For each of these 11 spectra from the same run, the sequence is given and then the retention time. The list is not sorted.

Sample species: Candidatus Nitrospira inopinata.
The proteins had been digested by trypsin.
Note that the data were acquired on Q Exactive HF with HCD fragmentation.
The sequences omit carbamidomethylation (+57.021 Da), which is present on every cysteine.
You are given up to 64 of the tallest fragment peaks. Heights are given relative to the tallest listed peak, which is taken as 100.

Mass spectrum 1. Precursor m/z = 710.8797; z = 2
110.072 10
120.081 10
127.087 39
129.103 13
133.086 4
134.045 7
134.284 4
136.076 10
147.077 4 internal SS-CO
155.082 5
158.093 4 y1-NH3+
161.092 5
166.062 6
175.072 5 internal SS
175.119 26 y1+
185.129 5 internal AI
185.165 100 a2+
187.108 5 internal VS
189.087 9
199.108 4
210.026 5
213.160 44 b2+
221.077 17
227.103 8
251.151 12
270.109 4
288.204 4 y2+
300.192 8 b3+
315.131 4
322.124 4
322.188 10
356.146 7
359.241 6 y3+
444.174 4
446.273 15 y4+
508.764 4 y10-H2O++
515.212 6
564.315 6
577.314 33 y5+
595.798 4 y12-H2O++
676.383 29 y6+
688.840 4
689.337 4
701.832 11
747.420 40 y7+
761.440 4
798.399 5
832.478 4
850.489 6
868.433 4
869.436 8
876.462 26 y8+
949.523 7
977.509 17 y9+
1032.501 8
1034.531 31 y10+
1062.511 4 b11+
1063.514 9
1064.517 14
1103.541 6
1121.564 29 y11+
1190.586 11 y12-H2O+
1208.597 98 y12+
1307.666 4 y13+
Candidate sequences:
  LVSSGTEAVMSAIR	secure
RT (min): 37.2

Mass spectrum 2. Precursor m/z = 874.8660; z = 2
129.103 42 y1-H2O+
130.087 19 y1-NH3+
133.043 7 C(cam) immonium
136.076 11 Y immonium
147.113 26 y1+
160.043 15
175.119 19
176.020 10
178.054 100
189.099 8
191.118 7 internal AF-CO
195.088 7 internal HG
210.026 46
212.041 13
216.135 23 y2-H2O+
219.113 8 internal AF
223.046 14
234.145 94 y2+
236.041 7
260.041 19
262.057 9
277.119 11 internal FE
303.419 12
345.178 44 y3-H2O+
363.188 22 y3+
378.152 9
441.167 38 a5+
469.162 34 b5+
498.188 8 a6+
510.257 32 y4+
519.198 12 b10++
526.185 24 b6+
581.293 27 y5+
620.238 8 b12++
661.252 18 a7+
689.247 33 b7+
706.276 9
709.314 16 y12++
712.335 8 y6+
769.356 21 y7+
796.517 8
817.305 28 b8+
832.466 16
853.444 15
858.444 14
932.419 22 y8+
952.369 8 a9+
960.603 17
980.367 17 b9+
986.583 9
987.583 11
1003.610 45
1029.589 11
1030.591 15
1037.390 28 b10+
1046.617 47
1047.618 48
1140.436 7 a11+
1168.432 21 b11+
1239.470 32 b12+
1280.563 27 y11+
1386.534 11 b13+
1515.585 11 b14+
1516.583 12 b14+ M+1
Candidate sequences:
  GGGCHGYQYGMAFESK	secure
RT (min): 23.3

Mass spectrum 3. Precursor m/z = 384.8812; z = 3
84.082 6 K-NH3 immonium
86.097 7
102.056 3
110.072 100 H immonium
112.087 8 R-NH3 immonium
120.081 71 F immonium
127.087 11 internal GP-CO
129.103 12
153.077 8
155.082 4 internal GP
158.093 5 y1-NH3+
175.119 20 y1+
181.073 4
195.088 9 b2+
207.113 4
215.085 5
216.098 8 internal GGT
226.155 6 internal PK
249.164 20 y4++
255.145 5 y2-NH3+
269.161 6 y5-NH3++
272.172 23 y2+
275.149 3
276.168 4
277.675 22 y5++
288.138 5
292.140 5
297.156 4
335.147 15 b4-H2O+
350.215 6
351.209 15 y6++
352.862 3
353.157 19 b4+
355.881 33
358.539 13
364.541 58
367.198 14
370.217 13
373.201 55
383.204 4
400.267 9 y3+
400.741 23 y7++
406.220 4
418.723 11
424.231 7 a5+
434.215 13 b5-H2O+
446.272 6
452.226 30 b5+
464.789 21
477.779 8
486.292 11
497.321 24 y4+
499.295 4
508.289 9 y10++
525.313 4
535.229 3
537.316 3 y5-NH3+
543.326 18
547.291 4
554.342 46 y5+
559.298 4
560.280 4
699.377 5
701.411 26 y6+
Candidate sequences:
  HGGTVFGPKPR	secure
RT (min): 10.9

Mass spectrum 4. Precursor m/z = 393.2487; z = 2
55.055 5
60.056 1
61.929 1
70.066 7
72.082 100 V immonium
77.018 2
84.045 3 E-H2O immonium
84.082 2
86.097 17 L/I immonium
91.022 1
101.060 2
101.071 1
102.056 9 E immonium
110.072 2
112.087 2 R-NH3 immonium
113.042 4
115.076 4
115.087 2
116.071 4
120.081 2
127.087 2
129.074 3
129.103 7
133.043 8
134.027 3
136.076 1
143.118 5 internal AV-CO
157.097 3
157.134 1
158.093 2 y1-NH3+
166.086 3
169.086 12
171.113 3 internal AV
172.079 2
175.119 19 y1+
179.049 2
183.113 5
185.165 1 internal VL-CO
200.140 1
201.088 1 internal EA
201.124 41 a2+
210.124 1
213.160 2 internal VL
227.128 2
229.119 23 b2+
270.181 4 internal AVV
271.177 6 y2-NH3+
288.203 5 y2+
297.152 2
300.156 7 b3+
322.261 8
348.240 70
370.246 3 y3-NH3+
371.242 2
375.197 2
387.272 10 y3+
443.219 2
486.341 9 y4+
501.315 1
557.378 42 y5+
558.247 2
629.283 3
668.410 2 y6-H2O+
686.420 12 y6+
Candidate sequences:
  VEAVVLR	secure
RT (min): 18.9

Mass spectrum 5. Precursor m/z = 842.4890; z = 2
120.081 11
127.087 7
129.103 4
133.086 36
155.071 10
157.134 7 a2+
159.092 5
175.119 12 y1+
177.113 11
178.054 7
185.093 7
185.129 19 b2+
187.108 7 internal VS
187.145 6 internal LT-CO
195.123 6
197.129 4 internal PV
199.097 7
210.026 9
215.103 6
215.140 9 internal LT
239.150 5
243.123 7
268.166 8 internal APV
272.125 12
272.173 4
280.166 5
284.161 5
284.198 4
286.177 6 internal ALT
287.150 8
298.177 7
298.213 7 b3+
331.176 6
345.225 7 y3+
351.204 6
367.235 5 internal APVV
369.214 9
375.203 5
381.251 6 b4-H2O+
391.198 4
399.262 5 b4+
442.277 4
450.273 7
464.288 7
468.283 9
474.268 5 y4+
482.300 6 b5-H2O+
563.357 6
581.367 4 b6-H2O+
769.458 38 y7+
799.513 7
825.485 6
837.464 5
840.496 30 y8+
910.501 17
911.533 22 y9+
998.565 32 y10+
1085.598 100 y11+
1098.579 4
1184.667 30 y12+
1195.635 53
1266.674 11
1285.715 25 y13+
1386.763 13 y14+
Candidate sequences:
  LALTTVSSAAPVVELGR	secure
Apparently also in the isolation window: DVGFAPSTPIEEGIPR, 2+, precursor 842.93. Ions: b2+ 215.103, b3+ 272.125, y2+ 272.173, y4+ 442.277, y8+ 910.501, y10+ 1098.579, y11+ 1195.635, y12+ 1266.674
RT (min): 47.6

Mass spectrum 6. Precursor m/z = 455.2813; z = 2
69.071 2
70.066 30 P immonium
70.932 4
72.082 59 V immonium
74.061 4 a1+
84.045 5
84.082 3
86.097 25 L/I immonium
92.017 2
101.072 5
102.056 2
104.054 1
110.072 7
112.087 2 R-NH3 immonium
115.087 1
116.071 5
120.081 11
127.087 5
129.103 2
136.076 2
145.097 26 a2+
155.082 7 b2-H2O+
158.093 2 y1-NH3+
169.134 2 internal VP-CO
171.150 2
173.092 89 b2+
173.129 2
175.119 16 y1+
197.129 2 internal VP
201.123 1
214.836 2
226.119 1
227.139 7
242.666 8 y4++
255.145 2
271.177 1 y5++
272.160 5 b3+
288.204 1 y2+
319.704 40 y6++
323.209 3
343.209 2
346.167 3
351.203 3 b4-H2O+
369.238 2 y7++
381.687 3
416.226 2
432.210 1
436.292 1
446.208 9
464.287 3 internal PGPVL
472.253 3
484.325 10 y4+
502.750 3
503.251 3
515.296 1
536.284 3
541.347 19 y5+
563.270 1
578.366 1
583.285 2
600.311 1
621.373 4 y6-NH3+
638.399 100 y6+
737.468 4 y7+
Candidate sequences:
  TAVPGPVLR	secure
RT (min): 21.9

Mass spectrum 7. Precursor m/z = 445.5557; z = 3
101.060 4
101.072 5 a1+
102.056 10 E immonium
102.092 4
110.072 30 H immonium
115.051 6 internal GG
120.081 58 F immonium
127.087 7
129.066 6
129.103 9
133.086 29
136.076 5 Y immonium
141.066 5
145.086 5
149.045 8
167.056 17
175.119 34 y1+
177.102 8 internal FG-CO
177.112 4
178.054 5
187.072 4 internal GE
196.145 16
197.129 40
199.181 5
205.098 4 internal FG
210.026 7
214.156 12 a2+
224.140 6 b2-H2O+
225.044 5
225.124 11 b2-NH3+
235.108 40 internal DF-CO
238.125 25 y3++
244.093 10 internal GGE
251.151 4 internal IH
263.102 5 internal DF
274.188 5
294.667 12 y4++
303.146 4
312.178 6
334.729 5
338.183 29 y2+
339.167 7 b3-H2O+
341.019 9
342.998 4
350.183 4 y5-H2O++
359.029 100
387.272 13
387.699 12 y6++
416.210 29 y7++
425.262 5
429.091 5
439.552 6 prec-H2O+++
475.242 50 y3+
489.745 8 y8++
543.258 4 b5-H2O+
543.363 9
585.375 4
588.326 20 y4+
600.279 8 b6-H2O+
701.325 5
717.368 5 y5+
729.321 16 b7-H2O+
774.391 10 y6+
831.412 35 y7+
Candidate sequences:
  QLDFGGEIHYR	secure
RT (min): 31.1

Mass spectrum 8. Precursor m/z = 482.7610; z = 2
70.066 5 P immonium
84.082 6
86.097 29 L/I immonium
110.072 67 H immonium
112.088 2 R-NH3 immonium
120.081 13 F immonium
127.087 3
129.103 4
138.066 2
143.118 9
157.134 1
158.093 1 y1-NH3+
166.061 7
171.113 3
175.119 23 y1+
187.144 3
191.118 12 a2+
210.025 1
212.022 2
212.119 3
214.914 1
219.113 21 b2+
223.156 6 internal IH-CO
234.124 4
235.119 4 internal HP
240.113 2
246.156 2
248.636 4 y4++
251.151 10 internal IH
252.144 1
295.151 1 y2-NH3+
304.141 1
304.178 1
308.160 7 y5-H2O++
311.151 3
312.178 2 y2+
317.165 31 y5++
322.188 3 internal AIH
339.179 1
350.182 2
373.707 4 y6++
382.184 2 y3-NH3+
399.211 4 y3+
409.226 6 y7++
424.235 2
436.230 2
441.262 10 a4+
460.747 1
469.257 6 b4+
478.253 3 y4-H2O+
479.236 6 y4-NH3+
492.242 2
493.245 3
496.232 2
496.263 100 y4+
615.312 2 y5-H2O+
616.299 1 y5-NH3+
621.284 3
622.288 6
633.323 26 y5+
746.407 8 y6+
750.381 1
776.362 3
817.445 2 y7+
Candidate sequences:
  FAIHPSHR	secure
RT (min): 11.0

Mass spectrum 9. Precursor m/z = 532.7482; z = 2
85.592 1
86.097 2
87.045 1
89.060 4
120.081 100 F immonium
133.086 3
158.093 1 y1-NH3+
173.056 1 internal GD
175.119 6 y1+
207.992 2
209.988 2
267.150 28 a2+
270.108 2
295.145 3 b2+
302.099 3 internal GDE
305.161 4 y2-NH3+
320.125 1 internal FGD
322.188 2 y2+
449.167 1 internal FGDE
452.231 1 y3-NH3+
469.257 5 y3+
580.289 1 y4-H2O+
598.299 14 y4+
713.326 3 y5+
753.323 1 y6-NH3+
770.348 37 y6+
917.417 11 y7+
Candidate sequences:
  FFGDEFFR	secure
RT (min): 53.5

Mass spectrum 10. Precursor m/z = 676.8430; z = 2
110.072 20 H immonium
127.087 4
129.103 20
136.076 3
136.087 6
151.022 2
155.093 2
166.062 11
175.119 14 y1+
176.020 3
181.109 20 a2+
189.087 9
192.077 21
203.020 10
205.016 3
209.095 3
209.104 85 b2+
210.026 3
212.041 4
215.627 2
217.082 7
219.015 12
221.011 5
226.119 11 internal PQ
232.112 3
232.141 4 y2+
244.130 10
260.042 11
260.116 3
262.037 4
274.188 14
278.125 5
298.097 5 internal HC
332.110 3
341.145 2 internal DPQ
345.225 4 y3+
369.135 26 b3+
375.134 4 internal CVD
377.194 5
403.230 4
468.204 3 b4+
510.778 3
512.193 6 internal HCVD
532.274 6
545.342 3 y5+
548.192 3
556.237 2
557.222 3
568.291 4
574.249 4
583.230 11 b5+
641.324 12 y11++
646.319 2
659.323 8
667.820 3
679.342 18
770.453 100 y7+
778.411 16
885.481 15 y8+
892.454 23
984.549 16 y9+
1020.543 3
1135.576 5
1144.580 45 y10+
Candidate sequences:
  AHCVDPQTVLGR	secure
RT (min): 20.8

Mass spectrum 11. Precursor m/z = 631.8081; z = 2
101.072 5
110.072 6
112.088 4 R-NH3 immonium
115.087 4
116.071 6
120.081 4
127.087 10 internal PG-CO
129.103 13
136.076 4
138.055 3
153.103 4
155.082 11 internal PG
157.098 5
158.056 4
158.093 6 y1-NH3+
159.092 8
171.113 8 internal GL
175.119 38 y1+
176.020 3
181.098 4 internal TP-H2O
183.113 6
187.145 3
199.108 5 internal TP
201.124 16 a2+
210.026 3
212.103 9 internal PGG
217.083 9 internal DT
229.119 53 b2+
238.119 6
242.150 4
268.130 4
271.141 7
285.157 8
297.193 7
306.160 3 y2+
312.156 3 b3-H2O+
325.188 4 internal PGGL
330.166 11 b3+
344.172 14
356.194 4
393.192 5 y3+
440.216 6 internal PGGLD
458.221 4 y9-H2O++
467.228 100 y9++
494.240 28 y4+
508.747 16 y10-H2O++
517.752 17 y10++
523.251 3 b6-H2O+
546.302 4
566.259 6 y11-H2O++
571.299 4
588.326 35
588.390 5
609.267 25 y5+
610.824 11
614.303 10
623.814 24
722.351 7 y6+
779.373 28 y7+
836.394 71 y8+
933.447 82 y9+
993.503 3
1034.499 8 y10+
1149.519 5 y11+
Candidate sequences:
  LDTPGGLDTSMR	secure
RT (min): 29.8